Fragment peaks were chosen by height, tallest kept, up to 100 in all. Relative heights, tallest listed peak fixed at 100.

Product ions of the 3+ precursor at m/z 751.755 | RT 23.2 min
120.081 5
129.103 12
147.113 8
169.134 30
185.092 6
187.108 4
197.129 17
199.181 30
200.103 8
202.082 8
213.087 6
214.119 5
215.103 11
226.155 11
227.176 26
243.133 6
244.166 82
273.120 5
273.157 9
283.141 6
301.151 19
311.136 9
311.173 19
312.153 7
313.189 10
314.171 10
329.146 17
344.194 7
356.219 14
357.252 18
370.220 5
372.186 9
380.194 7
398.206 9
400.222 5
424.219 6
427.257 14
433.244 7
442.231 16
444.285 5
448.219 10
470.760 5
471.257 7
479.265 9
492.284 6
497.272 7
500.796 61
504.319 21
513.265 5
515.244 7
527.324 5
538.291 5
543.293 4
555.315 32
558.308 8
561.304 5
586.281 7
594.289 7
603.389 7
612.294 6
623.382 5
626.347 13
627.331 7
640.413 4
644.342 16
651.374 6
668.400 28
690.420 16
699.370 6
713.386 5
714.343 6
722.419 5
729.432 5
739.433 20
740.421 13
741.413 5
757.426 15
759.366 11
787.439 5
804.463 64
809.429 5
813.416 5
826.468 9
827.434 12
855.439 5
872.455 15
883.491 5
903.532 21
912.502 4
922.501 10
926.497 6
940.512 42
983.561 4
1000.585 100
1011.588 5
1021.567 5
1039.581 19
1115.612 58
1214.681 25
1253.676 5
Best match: LLEAQLASGGVVDPVNSVFLPK - about even / LLEAQIASGGVVDPVNSVFLPK - about even
Mass alone cannot separate the I and L versions.
Observed mass: 2252.243 Da
Assigned peaks under the best match: {"Imm-F": 120.081, "y1-H2O": 129.103, "y1": 147.113, "int(PV-CO)": 169.134, "int(DP-CO)": 185.092, "int(SV)": 187.108, "int(PV)": 197.129, "a2": 199.181, "int(AQ)": 200.103, "int(NS)": 202.082, "int(DP)": 213.087, "int(VN)": 214.119, "int(VD)": 215.103, "y2-H2O": 226.155, "b2": 227.176, "int(LE)": 243.133, "y2": 244.166, "int(ASGG)": 273.120, "int(VNS-H2O)": 283.141, "int(VNS)": 301.151, "int(EAQ-H2O)": 311.136, "int(PVN)": 311.173, "int(VDP)": 312.153, "int(AQL)": 313.189, "int(LEA)": 314.171, "int(EAQ)": 329.146, "b3": 356.219, "y3": 357.252, "int(PVNS)": 398.206, "int(QLAS)": 400.222, "b4": 427.257, "int(LEAQ)": 442.231, "int(NSVF)": 448.219, "y9-NH3++": 492.284, "int(PVNSV)": 497.272, "y9++": 500.796, "y4": 504.319, "a5": 527.324, "b5-NH3": 538.291, "b5": 555.315, "y10++": 558.308, "y5": 603.389, "int(PVNSVF)": 644.342, "b6-NH3": 651.374, "b6": 668.400, "y6": 690.420, "b7": 739.433, "y7-NH3": 787.439, "y7": 804.463, "b8": 826.468, "b9": 883.491, "y8": 903.532, "b10-H2O": 922.501, "b10": 940.512, "y9-NH3": 983.561, "y9": 1000.585, "a11": 1011.588, "b11-H2O": 1021.567, "b11": 1039.581, "y10": 1115.612, "y11": 1214.681, "b13": 1253.676}

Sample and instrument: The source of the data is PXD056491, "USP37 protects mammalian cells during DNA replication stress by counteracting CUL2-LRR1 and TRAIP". Sample origin: Mus musculus. The sample: strain: mouse embryonic stem cells; material: cells; extract: IgG pull-down (TAP tag). The protease used was trypsin. What were the spectra measured on? Q Exactive.